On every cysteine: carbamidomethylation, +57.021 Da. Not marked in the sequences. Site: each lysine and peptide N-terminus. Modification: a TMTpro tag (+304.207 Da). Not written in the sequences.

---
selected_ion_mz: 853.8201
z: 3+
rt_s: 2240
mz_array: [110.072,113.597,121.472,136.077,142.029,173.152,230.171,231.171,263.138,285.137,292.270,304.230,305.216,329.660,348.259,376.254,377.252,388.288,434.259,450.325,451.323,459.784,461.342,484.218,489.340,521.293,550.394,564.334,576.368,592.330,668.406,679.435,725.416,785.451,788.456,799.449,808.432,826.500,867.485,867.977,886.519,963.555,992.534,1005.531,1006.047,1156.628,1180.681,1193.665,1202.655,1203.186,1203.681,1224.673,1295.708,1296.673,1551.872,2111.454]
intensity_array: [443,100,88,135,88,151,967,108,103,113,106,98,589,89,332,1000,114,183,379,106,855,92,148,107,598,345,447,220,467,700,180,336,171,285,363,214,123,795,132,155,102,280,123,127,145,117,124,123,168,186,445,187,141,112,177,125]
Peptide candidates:
1. AISPDKDNFHFEVK, very strong, 99%
PTMs: only the fixed ones
Theoretical neutral mass: 2558.4315 Da
Share of listed intensity explained: 53%
Cleavages seen: 11 of 13
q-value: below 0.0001
Protein: NAD(P) transhydrogenase, mitochondrial (Nnt, Q61941)
Neutral mass: 2558.438 Da
Fragment assignments:
110.072: imm. H
285.137: int FH
305.216: cleaved tag
348.259: a1
376.254: b1
451.323: y1
461.342: a2
489.340: b2
550.394: y2
576.368: b3
668.406: b7^2
679.435: y3
725.416: b8^2
788.456: b5
826.500: y4
867.485: b10^2
886.519: y9^2
963.555: y5
992.534: y11^2
1005.531: b12^2
1224.673: y7

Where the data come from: Species: Mus musculus. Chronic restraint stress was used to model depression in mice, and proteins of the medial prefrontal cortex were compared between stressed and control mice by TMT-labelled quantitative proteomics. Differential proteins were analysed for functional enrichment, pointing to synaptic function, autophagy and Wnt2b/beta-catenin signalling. Conditions of this sample: material: medial prefrontal cortex. The protease used was trypsin. Instrument = Orbitrap Fusion Lumos.